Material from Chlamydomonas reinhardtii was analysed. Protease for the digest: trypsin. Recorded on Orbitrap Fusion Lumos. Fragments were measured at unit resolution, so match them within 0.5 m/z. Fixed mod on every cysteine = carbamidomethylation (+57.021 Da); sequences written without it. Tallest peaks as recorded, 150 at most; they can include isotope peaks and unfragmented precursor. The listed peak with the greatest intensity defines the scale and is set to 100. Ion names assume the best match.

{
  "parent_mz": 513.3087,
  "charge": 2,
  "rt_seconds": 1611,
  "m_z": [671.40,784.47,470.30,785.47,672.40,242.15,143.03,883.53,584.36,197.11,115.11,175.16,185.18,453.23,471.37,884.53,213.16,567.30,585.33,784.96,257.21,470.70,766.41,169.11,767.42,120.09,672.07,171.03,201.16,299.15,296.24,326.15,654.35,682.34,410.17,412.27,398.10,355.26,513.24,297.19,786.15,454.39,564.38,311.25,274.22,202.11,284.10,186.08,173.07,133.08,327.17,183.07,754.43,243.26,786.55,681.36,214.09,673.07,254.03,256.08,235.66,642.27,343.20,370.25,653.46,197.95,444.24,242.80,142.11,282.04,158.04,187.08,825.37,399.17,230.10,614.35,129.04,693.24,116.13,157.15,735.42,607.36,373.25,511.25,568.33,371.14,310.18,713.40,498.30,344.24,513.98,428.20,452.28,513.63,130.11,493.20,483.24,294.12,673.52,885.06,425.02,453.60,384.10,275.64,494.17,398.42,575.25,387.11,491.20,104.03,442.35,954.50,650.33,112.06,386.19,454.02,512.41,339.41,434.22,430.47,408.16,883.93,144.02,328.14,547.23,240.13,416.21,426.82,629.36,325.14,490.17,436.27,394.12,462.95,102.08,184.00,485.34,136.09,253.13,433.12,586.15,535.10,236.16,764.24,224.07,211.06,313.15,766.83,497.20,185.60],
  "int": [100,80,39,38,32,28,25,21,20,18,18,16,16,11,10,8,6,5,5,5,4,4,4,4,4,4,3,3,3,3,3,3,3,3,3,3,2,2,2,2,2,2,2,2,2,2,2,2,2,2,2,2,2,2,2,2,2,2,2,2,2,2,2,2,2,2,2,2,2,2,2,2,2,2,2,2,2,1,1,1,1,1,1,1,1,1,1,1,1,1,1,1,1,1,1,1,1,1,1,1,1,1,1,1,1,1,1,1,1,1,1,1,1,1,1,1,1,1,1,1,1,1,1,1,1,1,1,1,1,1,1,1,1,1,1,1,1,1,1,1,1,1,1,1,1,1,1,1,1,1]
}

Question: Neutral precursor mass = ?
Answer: Multiplying (m/z − 1.00728) by 2 gives a neutral mass of 1024.603 Da.

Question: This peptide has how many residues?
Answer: It contains 10 residues.

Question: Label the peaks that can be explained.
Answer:
115.11 → a2
143.03 → b2
175.16 → y1
242.15 → b3
257.21 → y2-NH3
274.22 → y2
453.23 → y4-NH3
470.30 → y4
567.30 → y5-NH3
568.33 → y5-NH3 isotope
584.36 → y5
585.33 → y5 isotope
654.35 → y6-NH3
671.40 → y6
766.41 → y7-H2O
784.47 → y7
883.53 → y8

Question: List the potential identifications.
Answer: AAVLSNPVVR
How sure: 99%
Also possible: none

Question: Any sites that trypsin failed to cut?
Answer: It has none.

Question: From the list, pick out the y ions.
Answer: y1, y2, y4, y5, y6, y7 and y8.

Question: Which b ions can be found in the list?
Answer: b2 and b3.